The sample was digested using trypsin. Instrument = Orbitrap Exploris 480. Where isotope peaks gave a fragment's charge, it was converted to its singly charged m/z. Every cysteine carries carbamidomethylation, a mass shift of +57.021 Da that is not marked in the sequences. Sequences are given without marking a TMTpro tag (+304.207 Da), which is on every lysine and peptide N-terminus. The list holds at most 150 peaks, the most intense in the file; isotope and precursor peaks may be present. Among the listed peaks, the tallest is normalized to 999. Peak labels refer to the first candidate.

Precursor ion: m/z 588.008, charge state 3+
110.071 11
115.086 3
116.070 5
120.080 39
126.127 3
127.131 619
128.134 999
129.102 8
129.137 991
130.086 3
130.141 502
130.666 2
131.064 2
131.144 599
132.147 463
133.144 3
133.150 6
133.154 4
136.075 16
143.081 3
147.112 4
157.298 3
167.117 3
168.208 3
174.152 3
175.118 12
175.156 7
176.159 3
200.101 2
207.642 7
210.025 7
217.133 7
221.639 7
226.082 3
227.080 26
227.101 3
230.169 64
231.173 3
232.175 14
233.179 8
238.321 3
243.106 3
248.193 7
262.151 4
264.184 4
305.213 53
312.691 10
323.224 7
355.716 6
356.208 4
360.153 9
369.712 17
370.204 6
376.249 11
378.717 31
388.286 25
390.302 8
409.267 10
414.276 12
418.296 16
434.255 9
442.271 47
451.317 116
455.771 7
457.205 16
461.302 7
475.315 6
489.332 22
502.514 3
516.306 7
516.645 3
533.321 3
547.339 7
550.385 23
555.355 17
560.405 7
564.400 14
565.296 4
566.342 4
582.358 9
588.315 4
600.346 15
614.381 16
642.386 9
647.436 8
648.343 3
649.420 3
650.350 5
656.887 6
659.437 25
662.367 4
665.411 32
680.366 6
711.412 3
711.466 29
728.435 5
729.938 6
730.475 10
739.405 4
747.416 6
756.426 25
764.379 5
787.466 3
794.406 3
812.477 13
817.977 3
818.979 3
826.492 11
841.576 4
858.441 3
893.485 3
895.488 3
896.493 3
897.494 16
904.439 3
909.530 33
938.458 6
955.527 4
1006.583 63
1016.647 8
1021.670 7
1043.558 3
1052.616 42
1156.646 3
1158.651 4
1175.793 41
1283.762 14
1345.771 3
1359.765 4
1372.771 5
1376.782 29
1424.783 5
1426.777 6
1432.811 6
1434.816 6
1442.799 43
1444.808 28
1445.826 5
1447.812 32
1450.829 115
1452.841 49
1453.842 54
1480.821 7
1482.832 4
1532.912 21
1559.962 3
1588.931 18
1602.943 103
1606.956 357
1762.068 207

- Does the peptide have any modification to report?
  No modifications to list.

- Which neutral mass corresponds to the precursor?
  1761.002 Da, i.e. (m/z − 1.00728) × 3.

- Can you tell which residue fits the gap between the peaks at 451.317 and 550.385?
  Subtraction gives 99.068, which matches the residue mass of valine (V) (99.068).

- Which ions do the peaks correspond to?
  immonium H 110.07
immonium F 120.08
reporter ion 126.13
reporter ion 127.13
reporter ion 128.13
reporter ion 129.14
reporter ion 130.14
reporter ion 131.14
reporter ion 132.15
reporter ion 133.14
reporter ion 133.15
reporter ion 133.15
b1 2+ 221.64
tag ion 305.21
b3-H2O 2+ 312.69
int PFD 360.15
b4-H2O 2+ 369.71
b4-NH3 2+ 370.20
b4 2+ 378.72
a1 414.28
b1 442.27
y1 451.32
int PPFD 457.21
y2 550.39
b2 555.36
b3 642.39
y3 665.41
a4 728.44
b4-NH3 739.41
b4 756.43
y4 812.48
y5 909.53
y6 1006.58

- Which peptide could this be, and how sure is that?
  * HLSNPPFDVK 0.99

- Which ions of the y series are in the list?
  y1, y2, y3, y4, y5 and y6.

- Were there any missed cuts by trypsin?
  The peptide contains none.